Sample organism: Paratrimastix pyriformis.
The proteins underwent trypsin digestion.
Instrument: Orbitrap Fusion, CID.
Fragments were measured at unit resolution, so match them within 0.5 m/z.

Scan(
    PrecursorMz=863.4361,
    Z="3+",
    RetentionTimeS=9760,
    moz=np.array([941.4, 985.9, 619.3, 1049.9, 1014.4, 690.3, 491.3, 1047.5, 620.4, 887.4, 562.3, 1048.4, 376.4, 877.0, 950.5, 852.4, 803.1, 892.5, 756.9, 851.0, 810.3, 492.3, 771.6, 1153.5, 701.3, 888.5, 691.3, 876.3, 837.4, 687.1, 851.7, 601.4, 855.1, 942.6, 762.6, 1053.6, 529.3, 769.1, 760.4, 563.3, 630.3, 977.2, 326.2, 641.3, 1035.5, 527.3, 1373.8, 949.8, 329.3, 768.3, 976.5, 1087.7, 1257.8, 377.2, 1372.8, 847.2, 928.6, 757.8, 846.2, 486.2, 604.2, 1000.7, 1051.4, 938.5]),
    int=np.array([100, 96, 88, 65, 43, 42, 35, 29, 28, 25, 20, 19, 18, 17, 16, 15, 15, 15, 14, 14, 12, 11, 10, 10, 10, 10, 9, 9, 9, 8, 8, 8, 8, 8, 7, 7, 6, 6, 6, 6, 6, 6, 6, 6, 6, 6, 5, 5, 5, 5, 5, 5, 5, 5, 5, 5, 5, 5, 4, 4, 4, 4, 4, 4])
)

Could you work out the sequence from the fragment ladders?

Precursor m/z 863.4361 at 3+ works out to 2587.286 Da neutral mass.

y series, C-terminal end first, starting from the mass of water plus a proton (19.018):
y1 376.4: +357.4 = K(+229.16)
y2 491.3: +114.9 = D
y3 562.3: +71.0 = A
y4 619.3: +57.0 = G
y5 690.3: +71.0 = A
y6 837.4: +147.1 = F
y7 938.5: +101.1 = T
y8 1053.6: +115.1 = D
Going from the last y ion to the whole peptide (MH+): 1534.7 = a stretch of undetermined residues

b ions: N-terminus first, starting mass one proton (1.007):
b2 529.3: +528.3 = maybe L/I + W, after taking off the terminal +229.16; order not shown
b3 630.3: +101.0 = T
b4 701.3: +71.0 = A
b5 887.4: +186.1 = W
b6 1047.5: +160.1 = C(+57.02)

Across the two ladders, b 1047.5 to the complement of y 1053.6: 488.2 = maybe K(+229.16) + M; order not shown

Sequence with mass gaps: [gap 528.3]TAWC[Carbamidomethyl][gap 488.2]DTFAGADK[TMT6plex].

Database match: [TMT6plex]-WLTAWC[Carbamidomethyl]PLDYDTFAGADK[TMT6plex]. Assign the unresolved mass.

528.3 = [TMT6plex]-WL (calculated 528.326)
488.2 = PLDY (calculated 488.227)
Calculated mass 2587.282 Da; observed 2587.286 Da.

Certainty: 99%
Labelled peaks:
mz,ion
376.4,y1
491.3,y2
562.3,y3
619.3,y4
690.3,y5
837.4,y6
938.5,y7
1053.6,y8
527.3,y8²⁺
771.6,y12²⁺
851.7,y13²⁺
529.3,b2
630.3,b3
701.3,b4
887.4,b5
1047.5,b6
687.1,b9²⁺
768.3,b10²⁺
876.3,b12²⁺
949.8,b13²⁺
985.9,b14²⁺
1014.4,b15²⁺
1049.9,b16²⁺
601.4,y4-H2O
1035.5,y8-H2O
941.4,b13-H2O²⁺
976.5,b14-H2O²⁺
377.2,y1 isotope
492.3,y2 isotope
563.3,y3 isotope
620.4,y4 isotope
691.3,y5 isotope
888.5,b5 isotope
1048.4,b6 isotope